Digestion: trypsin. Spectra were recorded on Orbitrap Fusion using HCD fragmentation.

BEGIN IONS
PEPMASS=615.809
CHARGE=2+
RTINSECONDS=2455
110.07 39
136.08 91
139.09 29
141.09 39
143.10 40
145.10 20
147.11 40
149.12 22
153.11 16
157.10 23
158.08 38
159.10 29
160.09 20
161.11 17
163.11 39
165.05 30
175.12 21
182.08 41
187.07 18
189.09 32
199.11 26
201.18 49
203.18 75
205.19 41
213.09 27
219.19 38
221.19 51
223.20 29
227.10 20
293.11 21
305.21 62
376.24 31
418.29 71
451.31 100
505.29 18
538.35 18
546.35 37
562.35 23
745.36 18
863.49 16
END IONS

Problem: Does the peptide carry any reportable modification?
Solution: Yes. To report: an iTRAQ 8-plex tag on the N-terminus.

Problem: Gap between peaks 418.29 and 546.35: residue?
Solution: The difference is 128.06, which corresponds to glutamine (Q), residue mass 128.06.

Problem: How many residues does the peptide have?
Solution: It contains 8 residues.

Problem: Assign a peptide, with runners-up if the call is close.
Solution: (+304.21)-LQTESGEY
Match probability: 0.95

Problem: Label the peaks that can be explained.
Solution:
136.08 immonium Y
182.08 y1
293.11 y2-H2O
418.29 b1
546.35 b2
863.49 b5

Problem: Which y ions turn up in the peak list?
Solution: y1.

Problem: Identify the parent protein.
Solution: Myosin-1 (MYH1, Q9TV61), residues 1284 to 1291 (not unique: other genes encoding it, 4).